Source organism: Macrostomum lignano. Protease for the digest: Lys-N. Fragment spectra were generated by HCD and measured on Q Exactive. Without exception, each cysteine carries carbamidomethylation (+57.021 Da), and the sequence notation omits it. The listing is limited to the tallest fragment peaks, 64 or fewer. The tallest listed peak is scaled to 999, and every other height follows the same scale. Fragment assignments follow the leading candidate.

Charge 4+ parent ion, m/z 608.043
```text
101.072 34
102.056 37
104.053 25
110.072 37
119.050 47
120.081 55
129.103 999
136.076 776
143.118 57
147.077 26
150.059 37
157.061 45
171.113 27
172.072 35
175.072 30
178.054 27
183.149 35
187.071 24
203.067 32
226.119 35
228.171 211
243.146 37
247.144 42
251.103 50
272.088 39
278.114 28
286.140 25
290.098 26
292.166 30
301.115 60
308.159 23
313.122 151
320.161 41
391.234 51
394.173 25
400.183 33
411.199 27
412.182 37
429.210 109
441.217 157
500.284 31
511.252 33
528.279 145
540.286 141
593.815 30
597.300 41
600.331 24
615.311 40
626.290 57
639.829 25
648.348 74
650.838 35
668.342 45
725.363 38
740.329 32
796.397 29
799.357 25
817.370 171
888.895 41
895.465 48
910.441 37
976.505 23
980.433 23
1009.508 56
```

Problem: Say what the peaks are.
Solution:
102.056	immonium E
104.053	immonium M
136.076	immonium Y
143.118	internal GI-CO
147.077	internal SS-CO
150.059	y1+
157.061	internal SS-H2O
171.113	internal GI
172.072	internal NG
175.072	internal SS
187.071	internal GE
203.067	internal SD
226.119	b2-NH3+
228.171	internal VK
243.146	b2+
272.088	internal SSD-H2O
278.114	internal YN
286.140	internal GEV
290.098	internal SSD
292.166	internal KY
301.115	internal NGE
308.159	b6++
313.122	y2+
391.234	internal VKY
400.183	b8-H2O++
411.199	b4-H2O+
412.182	b4-NH3+
429.210	b4+
441.217	y3+
500.284	a5+
511.252	b5-NH3+
528.279	b5+
540.286	y4+
597.300	b6-H2O+
615.311	b6+
626.290	internal PREADG
639.829	y11++
668.342	y12++
725.363	y13++
799.357	b8-H2O+
817.370	b8+
888.895	b17++
980.433	b9+

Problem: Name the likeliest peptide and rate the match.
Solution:
1. KNGEVSSDYNGPREADGIVKYM, 99%

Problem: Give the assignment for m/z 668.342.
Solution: The peak at m/z 668.342 is the ion y12++, which here means the last 12 residues (GPREADGIVKYM), charge 2+.

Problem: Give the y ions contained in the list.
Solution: y1, y2, y3, y4, y11, y12 and y13.

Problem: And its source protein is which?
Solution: Uncharacterized protein (BOX15_Mlig005470g1, A0A267GML3), residues 102 to 123; number of other genes with the same peptide: 1.